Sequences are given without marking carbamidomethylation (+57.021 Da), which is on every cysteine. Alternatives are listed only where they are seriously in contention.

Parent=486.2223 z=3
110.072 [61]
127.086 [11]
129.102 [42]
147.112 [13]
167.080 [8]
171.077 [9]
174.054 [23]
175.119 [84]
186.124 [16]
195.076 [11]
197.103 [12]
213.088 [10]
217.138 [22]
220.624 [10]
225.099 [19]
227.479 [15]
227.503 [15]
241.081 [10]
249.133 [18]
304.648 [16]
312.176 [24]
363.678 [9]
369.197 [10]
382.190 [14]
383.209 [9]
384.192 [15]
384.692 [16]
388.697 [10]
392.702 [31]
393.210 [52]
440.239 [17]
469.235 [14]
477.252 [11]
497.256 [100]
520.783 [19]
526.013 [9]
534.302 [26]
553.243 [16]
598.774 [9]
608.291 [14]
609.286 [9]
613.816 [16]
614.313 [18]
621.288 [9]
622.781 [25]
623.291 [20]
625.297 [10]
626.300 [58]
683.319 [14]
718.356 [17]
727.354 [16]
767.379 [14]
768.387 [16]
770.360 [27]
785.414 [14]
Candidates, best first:
* MLHSCTTEGGAHR	firm, 99%
Modifications: only the fixed ones | Chemical formula: C57H93N21O20S2 | Share of listed intensity explained: 44% | Cleavages seen: 8 of 12 | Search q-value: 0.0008 | Species: Bos taurus | Measured neutral mass: 1455.645 Da
Interpreted peaks: y1 at 175.12; y2 at 312.18; y3 at 383.21; y4 at 440.24; y4^2 at 220.62; y5 at 497.26; y5^2 at 249.13; y6 at 626.30; y7 at 727.35; b3 at 382.19; y6-H2O at 608.29; y6-H2O^2 at 304.65; a2 at 217.14; internal HS-CO at 197.10; internal HS at 225.10; immonium H at 110.07

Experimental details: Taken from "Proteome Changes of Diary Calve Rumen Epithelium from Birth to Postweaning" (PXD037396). Sample organism: Bos taurus. Conditions of this sample: strain: Holstein; material: rumen epithelium. Proteins were proteolysed with trypsin. Data were collected with HCD fragmentation on Q Exactive HF.